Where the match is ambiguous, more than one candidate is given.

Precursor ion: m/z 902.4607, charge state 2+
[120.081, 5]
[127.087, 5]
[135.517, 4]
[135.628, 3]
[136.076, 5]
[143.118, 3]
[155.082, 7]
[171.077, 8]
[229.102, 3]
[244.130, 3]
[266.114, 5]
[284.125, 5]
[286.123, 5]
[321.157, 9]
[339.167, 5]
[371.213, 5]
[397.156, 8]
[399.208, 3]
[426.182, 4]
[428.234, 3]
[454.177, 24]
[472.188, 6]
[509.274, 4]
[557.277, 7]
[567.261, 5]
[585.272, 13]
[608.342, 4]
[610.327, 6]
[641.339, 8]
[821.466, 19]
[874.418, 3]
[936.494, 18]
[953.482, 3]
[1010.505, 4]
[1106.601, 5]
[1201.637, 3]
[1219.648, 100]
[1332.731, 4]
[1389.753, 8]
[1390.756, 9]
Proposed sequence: EGPMGLP[Oxidation]GIDGRPGPIGPA (prob. 0.85)
Calculated monoisotopic mass: 1802.8985 Da
Explained intensity: 81%
Bond coverage: 9 of 18
Measured neutral mass: 1802.907 Da
Cleavage: one end was not made by the enzyme
Stretches of unproven order: E1-P3, G8-I9, G11-R12, P13-I16, G17-A19
Assigned peaks:
1219.648,y13+
454.177,b5-H2O+
821.466,y9+
936.494,y10+
585.272,b6+
1390.756,y15+ M+1
1389.753,y15+
171.077,int. P[Oxidation]G
397.156,b4-H2O+
557.277,a6+
155.082,int. GP
472.188,b5+
610.327,y13++
286.123,int. GPM
284.125,b3+
1106.601,y12+
127.087,int. GP-CO
567.261,b6-H2O+
266.114,b3-H2O+
1332.731,y14+
608.342,y7+
244.130,y3+
1201.637,y13-H2O+
399.208,int. PMGL
229.102,int. PM

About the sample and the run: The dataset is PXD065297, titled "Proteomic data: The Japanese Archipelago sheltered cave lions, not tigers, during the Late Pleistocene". Proteins were digested with trypsin. Instrument used: Orbitrap Exploris 480. Fragmentation used: HCD.